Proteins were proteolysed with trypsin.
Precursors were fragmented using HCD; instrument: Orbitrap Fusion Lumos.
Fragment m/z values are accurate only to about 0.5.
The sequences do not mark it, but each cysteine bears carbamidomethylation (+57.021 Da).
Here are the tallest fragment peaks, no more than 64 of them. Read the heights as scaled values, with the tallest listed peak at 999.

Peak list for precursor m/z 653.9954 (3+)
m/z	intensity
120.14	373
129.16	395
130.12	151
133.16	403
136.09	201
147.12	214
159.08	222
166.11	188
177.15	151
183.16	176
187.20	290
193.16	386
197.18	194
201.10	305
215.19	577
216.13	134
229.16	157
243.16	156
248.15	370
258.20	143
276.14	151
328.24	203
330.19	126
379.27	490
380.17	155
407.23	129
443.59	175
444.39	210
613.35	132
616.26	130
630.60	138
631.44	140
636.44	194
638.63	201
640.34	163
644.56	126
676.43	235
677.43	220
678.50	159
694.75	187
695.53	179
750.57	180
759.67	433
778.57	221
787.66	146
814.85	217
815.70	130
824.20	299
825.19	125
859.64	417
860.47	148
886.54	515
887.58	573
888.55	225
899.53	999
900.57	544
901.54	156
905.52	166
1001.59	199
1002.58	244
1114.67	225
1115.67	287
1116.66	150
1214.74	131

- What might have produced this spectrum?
  ELAEELEQIKDASLDEK (secure)

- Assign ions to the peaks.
  y1: 147.12
y2: 276.14
y8: 905.52
y11 2+: 638.63
y12 2+: 694.75
y13 2+: 759.67
y14 2+: 824.20
y15 2+: 859.64
b2: 243.16
y1-H2O: 129.16
y2-H2O: 258.20
y8-H2O 2+: 444.39
y13-H2O 2+: 750.57
b12-H2O 2+: 676.43
a2: 215.19

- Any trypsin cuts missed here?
  n = 1; after K10.

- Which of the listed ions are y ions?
  y1, y2, y8, y11, y12, y13, y14 and y15.

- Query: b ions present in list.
  b2.